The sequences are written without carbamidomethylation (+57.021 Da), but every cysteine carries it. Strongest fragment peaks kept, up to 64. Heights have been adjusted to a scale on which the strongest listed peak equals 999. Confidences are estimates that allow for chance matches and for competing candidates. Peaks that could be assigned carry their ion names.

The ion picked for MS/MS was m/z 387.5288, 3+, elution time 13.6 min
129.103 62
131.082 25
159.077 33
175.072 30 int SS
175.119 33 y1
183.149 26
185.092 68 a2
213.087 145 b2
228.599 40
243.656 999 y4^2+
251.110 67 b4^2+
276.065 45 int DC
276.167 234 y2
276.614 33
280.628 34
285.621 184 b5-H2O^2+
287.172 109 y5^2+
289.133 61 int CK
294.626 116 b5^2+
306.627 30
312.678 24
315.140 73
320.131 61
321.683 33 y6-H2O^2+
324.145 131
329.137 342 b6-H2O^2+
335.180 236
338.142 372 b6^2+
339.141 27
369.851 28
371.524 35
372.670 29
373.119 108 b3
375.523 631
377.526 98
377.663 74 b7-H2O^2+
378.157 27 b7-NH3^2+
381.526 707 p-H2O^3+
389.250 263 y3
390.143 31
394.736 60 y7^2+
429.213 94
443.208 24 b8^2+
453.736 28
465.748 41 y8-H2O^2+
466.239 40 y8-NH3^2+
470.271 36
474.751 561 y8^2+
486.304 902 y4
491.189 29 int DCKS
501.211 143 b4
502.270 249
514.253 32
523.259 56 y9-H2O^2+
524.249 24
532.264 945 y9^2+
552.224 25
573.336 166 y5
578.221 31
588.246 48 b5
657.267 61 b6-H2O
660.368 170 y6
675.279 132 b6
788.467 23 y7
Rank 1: PDCKSSPITR (prob. 99%)
Modifications: only the fixed ones; Chemical formula: C47H81N15O17S; Calculated mass: 1159.5656 Da; Error: -0.8 ppm; Intensity explained: 77%; Bonds covered: 9 of 9; Neutral mass: 1159.565 Da

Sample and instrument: The sample: run type: standard. Fragmentation | HCD. Material: synthetic peptides.